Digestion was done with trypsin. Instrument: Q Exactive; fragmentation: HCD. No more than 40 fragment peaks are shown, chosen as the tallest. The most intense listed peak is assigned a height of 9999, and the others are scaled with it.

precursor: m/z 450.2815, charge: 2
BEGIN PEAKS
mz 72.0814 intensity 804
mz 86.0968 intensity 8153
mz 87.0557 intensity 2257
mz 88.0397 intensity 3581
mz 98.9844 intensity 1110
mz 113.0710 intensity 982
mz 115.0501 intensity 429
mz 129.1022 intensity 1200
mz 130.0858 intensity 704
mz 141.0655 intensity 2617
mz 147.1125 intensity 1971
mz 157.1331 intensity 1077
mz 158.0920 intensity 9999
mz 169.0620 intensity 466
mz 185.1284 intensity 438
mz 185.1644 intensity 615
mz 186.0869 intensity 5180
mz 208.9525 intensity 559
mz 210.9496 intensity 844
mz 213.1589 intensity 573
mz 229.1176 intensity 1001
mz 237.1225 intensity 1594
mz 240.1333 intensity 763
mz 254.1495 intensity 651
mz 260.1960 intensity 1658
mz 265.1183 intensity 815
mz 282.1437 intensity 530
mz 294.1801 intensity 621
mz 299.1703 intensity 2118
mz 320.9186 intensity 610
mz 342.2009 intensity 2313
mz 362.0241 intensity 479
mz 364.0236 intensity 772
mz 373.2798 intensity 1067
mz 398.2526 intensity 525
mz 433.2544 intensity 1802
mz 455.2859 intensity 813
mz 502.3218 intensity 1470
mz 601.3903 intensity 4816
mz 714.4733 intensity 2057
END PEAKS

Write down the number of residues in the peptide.
Its length is 8 residues.

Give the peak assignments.
147.1125: y_1 | 260.1960: y_2 | 373.2798: y_3 | 502.3218: y_4 | 601.3903: y_5 | 714.4733: y_6 | 186.0869: b_2 | 299.1703: b_3 | 129.1022: y_1-H2O | 130.0858: y_1-NH3 | 169.0620: b_2-NH3 | 282.1437: b_3-NH3 | 87.0557: a_1 | 158.0920: a_2 | 157.1331: internal AI-CO | 185.1284: internal AI | 185.1644: internal IV-CO | 213.1589: internal IV | 229.1176: internal VE | 342.2009: internal IVE | 455.2859: internal IVEI | 72.0814: immonium V | 86.0968: immonium L/I

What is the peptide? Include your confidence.
NAIVEILK - 99%